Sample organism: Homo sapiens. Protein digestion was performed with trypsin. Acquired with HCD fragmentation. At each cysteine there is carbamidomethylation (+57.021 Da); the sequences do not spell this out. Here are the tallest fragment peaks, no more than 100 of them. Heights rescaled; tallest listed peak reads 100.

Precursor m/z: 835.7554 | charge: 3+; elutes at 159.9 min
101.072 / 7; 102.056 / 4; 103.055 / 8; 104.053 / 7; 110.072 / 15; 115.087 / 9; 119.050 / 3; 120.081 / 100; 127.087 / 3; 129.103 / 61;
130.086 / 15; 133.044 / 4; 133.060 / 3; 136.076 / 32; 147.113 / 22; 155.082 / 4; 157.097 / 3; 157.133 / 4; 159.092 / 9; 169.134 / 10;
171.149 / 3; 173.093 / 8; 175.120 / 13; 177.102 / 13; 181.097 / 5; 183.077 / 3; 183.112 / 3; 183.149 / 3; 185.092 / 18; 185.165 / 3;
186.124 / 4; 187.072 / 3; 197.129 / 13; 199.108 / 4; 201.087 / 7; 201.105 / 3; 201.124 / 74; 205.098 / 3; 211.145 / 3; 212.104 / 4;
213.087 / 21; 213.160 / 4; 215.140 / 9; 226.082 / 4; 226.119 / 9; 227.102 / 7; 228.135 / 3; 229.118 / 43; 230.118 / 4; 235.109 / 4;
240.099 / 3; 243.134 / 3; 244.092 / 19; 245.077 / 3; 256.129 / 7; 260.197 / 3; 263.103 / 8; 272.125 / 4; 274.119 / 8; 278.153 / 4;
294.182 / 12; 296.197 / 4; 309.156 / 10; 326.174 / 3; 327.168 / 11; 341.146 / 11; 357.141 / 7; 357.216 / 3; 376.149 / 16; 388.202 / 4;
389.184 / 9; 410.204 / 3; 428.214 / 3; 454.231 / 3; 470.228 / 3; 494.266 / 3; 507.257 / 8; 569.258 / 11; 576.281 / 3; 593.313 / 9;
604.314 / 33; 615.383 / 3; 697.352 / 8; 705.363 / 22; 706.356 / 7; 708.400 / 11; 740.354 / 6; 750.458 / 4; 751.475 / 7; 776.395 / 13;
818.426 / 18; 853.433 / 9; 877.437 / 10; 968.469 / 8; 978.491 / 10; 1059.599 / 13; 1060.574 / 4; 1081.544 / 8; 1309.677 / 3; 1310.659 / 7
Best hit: DLLN[Deamidated]GVKPQDIDFATTATPTQMK
Reliability: 0.90
Alternatives: DLLNGVKPQ[Deamidated]DIDFATTATPTQMK, probability 0.05
The site of the modification is ambiguous.
Chemical formula: C109H177N27O38S; Monoisotopic mass: 2504.2469 Da; Precursor mass error: -1.0 ppm; Intensity explained: 49%; Protein match: CCA tRNA nucleotidyltransferase 1, mitochondrial (TRNT1, Q96Q11); Residues: 68-90; Protein's organism: Homo sapiens; Stretches of unproven order: D1-L2, L3-D10, I11-D12, F13-A14, T20-Q21
Ion assignments for the leading candidate: 120.08 (immonium F), 201.12 (a(2)), 129.10 (y(1)-H2O), 229.12 (b(2)), 604.31 (y(5)), 147.11 (y(1)), 705.36 (y(6)), 130.09 (y(1)-NH3), 776.40 (y(7)), 569.26 (internal PQDID), 327.17 (internal PTQ), 341.15 (internal PQD), 877.44 (y(8)), 309.16 (internal PTQ-H2O), 978.49 (y(9)), 389.18 (y(3)-NH3), 1081.54 (b(10)), 507.26 (y(4)), 101.07 (immonium Q), 104.05 (immonium M), 388.20 (y(3)-H2O), 278.15 (y(2)), 272.13 (internal N[Deamidated]GV), 428.21 (internal TPTQ), 454.23 (internal PQDI), 1309.68 (b(12))